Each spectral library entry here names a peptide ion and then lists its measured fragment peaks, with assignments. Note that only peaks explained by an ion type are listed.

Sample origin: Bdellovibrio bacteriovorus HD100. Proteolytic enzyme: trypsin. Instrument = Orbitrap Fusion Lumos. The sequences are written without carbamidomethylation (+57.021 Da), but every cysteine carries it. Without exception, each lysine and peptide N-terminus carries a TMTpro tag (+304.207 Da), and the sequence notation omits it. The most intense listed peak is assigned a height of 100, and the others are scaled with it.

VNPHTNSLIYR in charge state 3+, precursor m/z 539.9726
110.071=20.3 [imm. H]
175.118=12.1 [y1]
207.123=8.7 [internal PH-CO]
235.118=8.8 [internal PH]
305.214=5.4 [whole tag]
315.166=4.1 [internal NSL]
321.155=8.6 [y2-NH3]
338.181=5.6 [y2]
376.288=5.0 [a1]
376.721=6.8 [b4 2+]
404.283=24.5 [b1]
416.214=3.1 [internal TNSL]
418.240=4.3 [b5-H2O 2+]
427.245=9.1 [b5 2+]
434.239=3.2 [y3-NH3]
451.264=7.0 [y3]
490.330=6.8 [a2]
493.263=16.7 [y8-H2O 2+]
502.268=14.0 [y8 2+]
518.325=100.0 [b2]
518.776=8.8 [b7-H2O 2+]
527.783=7.4 [b7 2+]
533.968=27.9 [parent-H2O 3+]
541.790=11.5 [y9-H2O 2+]
615.377=7.2 [b3]
631.861=2.8 [b9-H2O 2+]
651.380=13.2 [y5]
748.396=4.1 [y6-NH3]
765.423=38.6 [y6]
848.461=8.7 [y7-H2O]
849.448=2.9 [y7-NH3]
866.470=81.5 [y7]
985.518=5.4 [y8-H2O]
986.509=2.4 [y8-NH3]
1003.530=17.8 [y8]
1082.569=8.9 [y9-H2O]
1100.581=20.3 [y9]
1196.615=3.0 [y10-H2O]
1214.623=8.5 [y10]
Posterior probability: 99%

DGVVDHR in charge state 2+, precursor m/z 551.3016
175.119=19.1 [y1]
312.178=100.0 [y2]
420.242=7.4 [b1]
464.247=3.1 [b6 2+]
509.243=2.1 [y4-NH3]
542.300=2.0 [parent-H2O 2+]
548.335=3.3 [a3]
576.332=4.9 [b3]
664.356=2.6 [y6-H2O]
675.399=5.0 [b4]
682.362=11.9 [y6]
790.428=41.7 [b5]
Posterior probability: 90%

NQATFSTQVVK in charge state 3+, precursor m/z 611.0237
120.081=30.6 [imm. F]
230.113=8.6 [internal TQ]
305.214=9.4 [whole tag]
419.257=14.2 [b1]
451.320=73.9 [y1]
547.315=27.9 [b2]
550.388=100.0 [y2]
618.352=39.0 [b3]
649.456=32.9 [y3]
701.389=37.9 [b4-H2O]
719.400=55.8 [b4]
760.490=7.0 [y4-NH3]
848.457=6.7 [b5-H2O]
866.466=16.4 [b5]
935.484=8.8 [b6-H2O]
953.498=10.2 [b6]
1036.543=4.3 [b7-H2O]
Posterior probability: 99%

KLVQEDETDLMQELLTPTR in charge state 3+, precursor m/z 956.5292
305.214=26.0 [whole tag]
369.264=25.7 [b1 2+]
373.220=40.3 [y3]
425.806=27.2 [b2 2+]
474.266=44.8 [y4]
475.342=34.3 [b3 2+]
603.892=30.4 [b5 2+]
661.403=57.0 [b6 2+]
661.902=67.4 [b6 2+ isotope]
700.433=41.3 [y6]
725.922=27.3 [b7 2+]
726.423=32.6 [b7 2+ isotope]
829.476=36.2 [y7]
833.964=100.0 [b9 2+]
890.499=46.6 [b10 2+]
950.860=55.6 [parent-NH3 3+]
1020.065=43.0 [b12 2+]
1084.568=54.0 [b13 2+]
1201.666=65.0 [y10]
1546.785=30.8 [y13]
Posterior probability: 99%

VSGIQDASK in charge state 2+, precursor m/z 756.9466
305.214=29.8 [whole tag]
376.287=35.7 [a1]
404.282=100.0 [b1]
451.318=45.8 [y1]
491.314=32.4 [b2]
538.350=48.6 [y2]
548.334=42.3 [b3]
609.388=88.3 [y3]
633.423=17.0 [a4]
661.419=38.6 [b4]
724.414=34.9 [y4]
747.940=17.9 [parent-H2O 2+]
789.476=31.2 [b5]
834.465=5.6 [y5-H2O]
835.447=7.8 [y5-NH3]
852.474=40.5 [y5]
886.492=6.6 [b6-H2O]
904.503=83.7 [b6]
975.540=32.0 [b7]
1022.578=20.1 [y7]
1062.574=17.2 [b8]
1109.610=70.0 [y8]
Posterior probability: 99%